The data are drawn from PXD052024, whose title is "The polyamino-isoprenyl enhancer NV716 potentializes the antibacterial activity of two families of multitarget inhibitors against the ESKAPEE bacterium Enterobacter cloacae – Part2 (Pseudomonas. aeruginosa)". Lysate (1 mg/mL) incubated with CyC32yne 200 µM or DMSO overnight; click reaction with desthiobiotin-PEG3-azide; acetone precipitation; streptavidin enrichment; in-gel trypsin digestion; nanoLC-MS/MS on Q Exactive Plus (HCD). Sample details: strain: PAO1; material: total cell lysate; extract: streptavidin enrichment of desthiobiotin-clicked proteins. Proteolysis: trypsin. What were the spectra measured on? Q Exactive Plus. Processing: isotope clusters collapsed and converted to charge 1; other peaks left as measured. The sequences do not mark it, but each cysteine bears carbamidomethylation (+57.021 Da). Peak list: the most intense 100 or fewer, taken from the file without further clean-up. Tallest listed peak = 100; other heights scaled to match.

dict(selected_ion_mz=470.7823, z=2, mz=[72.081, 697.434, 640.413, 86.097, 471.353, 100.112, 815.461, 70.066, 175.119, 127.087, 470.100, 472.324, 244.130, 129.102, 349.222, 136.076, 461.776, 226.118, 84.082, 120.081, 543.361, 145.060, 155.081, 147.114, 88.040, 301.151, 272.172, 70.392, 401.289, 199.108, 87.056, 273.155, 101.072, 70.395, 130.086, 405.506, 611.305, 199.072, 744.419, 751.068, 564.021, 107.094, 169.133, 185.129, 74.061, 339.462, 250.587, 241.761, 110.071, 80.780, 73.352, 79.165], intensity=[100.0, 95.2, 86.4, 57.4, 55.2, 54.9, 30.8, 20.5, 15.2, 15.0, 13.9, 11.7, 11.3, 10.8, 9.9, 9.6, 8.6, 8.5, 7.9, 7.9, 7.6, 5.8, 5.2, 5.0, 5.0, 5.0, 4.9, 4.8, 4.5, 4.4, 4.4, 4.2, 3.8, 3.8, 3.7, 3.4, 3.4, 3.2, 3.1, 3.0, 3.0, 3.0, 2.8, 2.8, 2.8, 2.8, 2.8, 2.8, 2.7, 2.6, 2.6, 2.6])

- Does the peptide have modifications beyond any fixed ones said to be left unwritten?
  No modification to report.

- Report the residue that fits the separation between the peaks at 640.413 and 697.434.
  The step is 57.021; glycine (G) has residue mass 57.021 and matches it.

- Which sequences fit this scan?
  SGVGPAALLR
Chance of being right: 0.99

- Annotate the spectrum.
  175.119 -> y1; 401.289 -> y3; 543.361 -> y5; 640.413 -> y6; 697.434 -> y7; 349.222 -> y7(2+); 145.060 -> b2; 244.130 -> b3; 301.151 -> b4; 226.118 -> b3-H2O; 273.155 -> a4; 461.776 -> prec-H2O(2+); 127.087 -> internal GP-CO; 155.081 -> internal GP; 185.129 -> internal AL; 70.066 -> immonium P; 72.081 -> immonium V; 86.097 -> immonium L/I